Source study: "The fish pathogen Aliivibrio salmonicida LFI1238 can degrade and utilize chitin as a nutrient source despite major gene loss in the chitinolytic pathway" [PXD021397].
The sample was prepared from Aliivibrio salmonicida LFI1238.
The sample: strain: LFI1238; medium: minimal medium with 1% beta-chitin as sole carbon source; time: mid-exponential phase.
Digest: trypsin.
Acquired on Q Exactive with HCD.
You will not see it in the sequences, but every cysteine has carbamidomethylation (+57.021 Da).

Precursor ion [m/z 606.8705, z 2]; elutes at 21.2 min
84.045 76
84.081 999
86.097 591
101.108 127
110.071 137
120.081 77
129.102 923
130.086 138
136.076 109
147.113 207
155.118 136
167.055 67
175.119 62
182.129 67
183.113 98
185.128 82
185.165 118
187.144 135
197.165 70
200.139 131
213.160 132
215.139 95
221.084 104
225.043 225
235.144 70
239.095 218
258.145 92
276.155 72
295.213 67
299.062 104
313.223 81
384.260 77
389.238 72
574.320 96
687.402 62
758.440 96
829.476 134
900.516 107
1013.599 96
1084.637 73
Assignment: KALAAALGQIEK - almost certain, 99%
Modified residues: none | Elemental formula: C54H97N15O16 | Share of listed intensity explained: 70% | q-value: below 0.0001 | Measured neutral mass: 1211.726 Da | Order not fixed by the main ion series: G8-Q9
Annotation:
84.045 76 immonium E-H2O
84.081 999 immonium K-NH3
86.097 591 immonium L/I
101.108 127 a1
110.071 137 ?
120.081 77 ?
129.102 923 y1-H2O
130.086 138 y1-NH3
136.076 109 ?
147.113 207 y1
155.118 136 ?
167.055 67 ?
175.119 62 ?
182.129 67 b2-H2O
183.113 98 b2-NH3
185.128 82 ?
185.165 118 ?
187.144 135 ?
197.165 70 ?
200.139 131 b2
213.160 132 ?
215.139 95 ?
221.084 104 ?
225.043 225 ?
235.144 70 ?
239.095 218 ?
258.145 92 y2-H2O
276.155 72 y2
295.213 67 b3-H2O
299.062 104 ?
313.223 81 b3
384.260 77 b4
389.238 72 y3
574.320 96 y5
687.402 62 y6
758.440 96 y7
829.476 134 y8
900.516 107 y9
1013.599 96 y10
1084.637 73 y11